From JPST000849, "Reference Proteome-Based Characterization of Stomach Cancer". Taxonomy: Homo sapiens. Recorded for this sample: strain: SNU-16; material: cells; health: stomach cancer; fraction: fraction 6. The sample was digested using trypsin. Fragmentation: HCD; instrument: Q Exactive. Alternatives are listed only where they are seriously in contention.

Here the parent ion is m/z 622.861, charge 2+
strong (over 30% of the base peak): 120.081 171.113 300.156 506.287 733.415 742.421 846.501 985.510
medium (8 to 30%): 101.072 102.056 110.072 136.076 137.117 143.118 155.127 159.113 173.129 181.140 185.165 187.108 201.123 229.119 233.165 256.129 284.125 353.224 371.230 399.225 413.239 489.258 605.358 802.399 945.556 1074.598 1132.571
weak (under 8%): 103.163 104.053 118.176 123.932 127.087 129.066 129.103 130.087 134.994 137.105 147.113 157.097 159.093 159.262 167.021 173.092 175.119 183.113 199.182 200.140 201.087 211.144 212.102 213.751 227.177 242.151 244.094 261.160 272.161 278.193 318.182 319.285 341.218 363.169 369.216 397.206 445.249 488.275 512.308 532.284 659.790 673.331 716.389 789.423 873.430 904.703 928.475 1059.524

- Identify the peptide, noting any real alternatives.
  VAEVLQVPPMR[Label:13C(6)] (confidence 99%)

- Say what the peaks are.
  506.287  y4
300.156  b3
846.501  y7
171.113  b2
733.415  y6
605.358  y5
143.118  a2
181.140  y1
399.225  b4
489.258  y4-NH3
229.119  internal-EV
201.123  internal-EV-CO
371.230  a4
102.056  imm. E
101.072  imm. Q
413.239  internal-AEVL
201.087  internal-AE
716.389  y6-NH3
242.151  internal-LQ
341.218  internal-VLQ
104.053  imm. M
512.308  b5
488.275  y4-H2O
272.161  a3
173.092  internal-AE-CO

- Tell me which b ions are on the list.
  b2, b3, b4 and b5.

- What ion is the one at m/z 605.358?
  m/z 605.358 is labelled y5, which refers to the last 5 residues (VPPMR), charge 1+.